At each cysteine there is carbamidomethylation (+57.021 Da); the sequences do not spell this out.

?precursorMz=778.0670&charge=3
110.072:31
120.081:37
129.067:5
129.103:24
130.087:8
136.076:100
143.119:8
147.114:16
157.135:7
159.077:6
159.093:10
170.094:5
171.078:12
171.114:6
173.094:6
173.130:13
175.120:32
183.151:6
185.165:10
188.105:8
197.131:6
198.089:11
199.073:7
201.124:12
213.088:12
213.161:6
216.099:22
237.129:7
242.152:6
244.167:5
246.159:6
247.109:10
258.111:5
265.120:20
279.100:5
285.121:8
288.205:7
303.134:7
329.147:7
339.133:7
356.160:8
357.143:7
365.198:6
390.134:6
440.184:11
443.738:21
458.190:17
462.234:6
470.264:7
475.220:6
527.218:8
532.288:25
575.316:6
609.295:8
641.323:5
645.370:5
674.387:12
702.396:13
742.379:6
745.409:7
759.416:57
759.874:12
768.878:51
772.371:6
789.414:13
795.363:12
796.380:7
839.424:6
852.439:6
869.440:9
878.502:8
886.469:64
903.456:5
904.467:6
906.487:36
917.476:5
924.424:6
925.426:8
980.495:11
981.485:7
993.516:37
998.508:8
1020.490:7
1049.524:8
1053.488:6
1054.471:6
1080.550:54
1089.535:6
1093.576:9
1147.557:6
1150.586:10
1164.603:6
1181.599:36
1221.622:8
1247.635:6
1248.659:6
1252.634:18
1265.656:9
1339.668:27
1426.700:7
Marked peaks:
- y1 +K, 147.114
- y5, 575.316
- y6 +V, 674.387
- y7 +D, 789.414
- y8 +P, 886.469
- y8++, 443.738
- y9 +Y, 1049.524
- y10 +T, 1150.586
- y11 +A, 1221.622
- y16++, 906.487
- b8, 998.508
- y1-H2O, 129.103
- y1-NH3, 130.087
- y8-NH3, 869.440
- b3-H2O, 390.134
- b7-H2O, 852.439
- b8-H2O, 980.495
- b8-NH3, 981.485
- b9-H2O, 1093.576
- b10-H2O, 1164.603
- b11-H2O, 1265.656
- a2, 265.120
- internal DVN, 329.147
- internal VHQ, 365.198
- internal YPDV, 475.220
- imm(H), 110.072
- imm(Y), 136.076
Proposed sequence: EYDLIVHQLATYPDVNNSIK (prob. 99%)
Elemental formula: C105H162N26O34 | Intensity explained: 35% | Backbone bonds with an ion: 10 of 19 | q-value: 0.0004 | From protein: Vacuolar protein sorting-associated protein 26A (VPS26A, O75436) | Location: 146-165 | Neutral mass: 2331.179 Da | Stretches of unproven order: E1-L4, I5-Q8, N16-I19

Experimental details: Organism(s): Homo sapiens. Recorded for this sample: material: integrin adhesion complexes from keratinocytes; time: 72 h culture; extract: DTBP-crosslinked integrin adhesion complex isolation, in-gel trypsin digestion. Proteolysis was carried out with trypsin. Acquisition instrument: Q Exactive HF.